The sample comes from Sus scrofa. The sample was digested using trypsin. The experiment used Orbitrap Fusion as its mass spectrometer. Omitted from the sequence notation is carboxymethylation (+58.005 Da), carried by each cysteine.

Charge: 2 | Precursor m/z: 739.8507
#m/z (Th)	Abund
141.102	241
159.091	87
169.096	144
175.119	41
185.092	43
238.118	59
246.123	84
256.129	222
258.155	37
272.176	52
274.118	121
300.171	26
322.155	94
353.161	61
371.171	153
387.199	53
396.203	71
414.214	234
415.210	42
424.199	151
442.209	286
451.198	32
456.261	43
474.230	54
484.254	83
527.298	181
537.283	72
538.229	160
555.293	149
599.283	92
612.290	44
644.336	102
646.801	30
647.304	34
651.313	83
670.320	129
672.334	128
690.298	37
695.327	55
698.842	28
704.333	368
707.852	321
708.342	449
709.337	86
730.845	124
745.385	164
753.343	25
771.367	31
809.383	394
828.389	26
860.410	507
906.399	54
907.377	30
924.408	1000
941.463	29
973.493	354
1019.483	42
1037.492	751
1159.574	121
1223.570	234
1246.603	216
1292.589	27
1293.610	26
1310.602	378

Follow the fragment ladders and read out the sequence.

For the precursor at m/z 739.8507 in charge state 2+, the neutral mass is 1477.687 Da.

For the y series, read from the C-terminus and start from water plus a proton (19.018):
y1 175.119: +156.101 = R
y2 322.155: +147.036 = M(+15.99)
y3 451.198: +129.043 = E
y4 538.229: +87.031 = S
y5 651.313: +113.084 = L/I
y7 809.383: +158.070 = a gap, perhaps A + S, or G + T
y8 924.408: +115.025 = D
y9 1037.492: +113.084 = L/I
y10 1223.570: +186.078 = W
y11 1310.602: +87.032 = S
Spacing between the final y ion and MH+: 168.09 = a gap, perhaps A + P

From the N-terminus, the b series, with one proton (1.007) as its origin:
b2 169.096: +168.089 = a gap, perhaps A + P
b3 256.129: +87.033 = S
b4 442.209: +186.080 = W
b5 555.293: +113.084 = L/I
b6 670.320: +115.027 = D
b7 771.367: +101.047 = T
b8 828.389: +57.022 = G

Partial sequence: {168.089}SWLDTGLSEM(+15.99)R. Leu and Ile weigh the same, so both are written L.

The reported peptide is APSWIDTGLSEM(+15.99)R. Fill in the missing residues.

AP accounts for the 168.089 gap (calc. 168.090).
Peptide mass: 1477.687 Da (calculated).

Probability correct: 99%
Ion assignments: 141.102 (a2); 159.091 (imm W); 169.096 (b2); 175.119 (y1); 185.092 (internal-PS); 238.118 (b3-H2O); 246.123 (internal-SW-CO); 256.129 (b3); 258.155 (y2-CH4SO); 272.176 (internal-WI-CO); 274.118 (internal-SW); 300.171 (internal-WI); 322.155 (y2); 353.161 (internal-PSW-H2O); 371.171 (internal-PSW); 387.199 (y3-CH4SO); 414.214 (a4); 424.199 (b4-H2O); 442.209 (b4); 451.198 (y3); 474.230 (y4-CH4SO); 484.254 (internal-PSWI); 527.298 (a5); 537.283 (b5-H2O); 538.229 (y4); 555.293 (b5); 599.283 (internal-PSWID); 612.290 (y10 2+); 644.336 (y6-CH4SO); 646.801 (y11-H2O 2+); 647.304 (y11-H2O 2+ 13C); 651.313 (y5); 670.320 (b6); 672.334 (y12-CH4SO 2+); 695.327 (y12-H2O 2+); 704.333 (y12 2+); 707.852 (p-CH4SO 2+); 730.845 (p-H2O 2+); 745.385 (y7-CH4SO); 771.367 (b7); 809.383 (y7); 828.389 (b8); 860.410 (y8-CH4SO); 906.399 (y8-H2O); 907.377 (y8-NH3); 924.408 (y8); 973.493 (y9-CH4SO); 1019.483 (y9-H2O); 1037.492 (y9); 1159.574 (y10-CH4SO); 1223.570 (y10); 1246.603 (y11-CH4SO); 1292.589 (y11-H2O); 1310.602 (y11)